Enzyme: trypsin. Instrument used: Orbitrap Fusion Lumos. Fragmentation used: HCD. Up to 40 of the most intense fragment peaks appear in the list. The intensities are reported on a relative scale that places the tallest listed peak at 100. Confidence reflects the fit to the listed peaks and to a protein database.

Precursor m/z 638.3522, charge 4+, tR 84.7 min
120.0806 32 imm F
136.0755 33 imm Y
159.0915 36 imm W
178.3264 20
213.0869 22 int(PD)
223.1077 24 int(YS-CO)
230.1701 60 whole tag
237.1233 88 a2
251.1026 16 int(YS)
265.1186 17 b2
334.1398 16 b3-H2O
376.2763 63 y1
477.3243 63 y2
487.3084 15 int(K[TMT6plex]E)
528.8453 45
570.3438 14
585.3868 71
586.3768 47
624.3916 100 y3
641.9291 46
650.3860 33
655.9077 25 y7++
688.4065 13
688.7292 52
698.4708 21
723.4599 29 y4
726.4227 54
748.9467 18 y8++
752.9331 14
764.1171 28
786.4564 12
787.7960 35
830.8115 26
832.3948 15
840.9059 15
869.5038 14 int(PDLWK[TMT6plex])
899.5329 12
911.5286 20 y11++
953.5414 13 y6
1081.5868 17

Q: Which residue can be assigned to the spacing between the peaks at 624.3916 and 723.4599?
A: The gap comes to 99.0683. The residue that fits is valine (V), residue mass 99.0684.

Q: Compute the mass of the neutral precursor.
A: The calculation (m/z − 1.00728) × 4 returns 2549.380 Da.

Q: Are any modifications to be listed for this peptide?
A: Yes. Modification(s): a TMT 6/10/11-plex tag on K11 and a TMT 6/10/11-plex tag on K17.

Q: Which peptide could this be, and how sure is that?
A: TYSYLTPDLWK[TMT6plex]ETVFTK[TMT6plex]
Estimated probability: 99%

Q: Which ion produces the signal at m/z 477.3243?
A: At m/z 477.3243: y2, corresponding to the last 2 residues (TK), charge 1+.

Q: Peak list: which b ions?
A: b2.

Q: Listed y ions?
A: y1, y2, y3, y4, y6, y7, y8 and y11.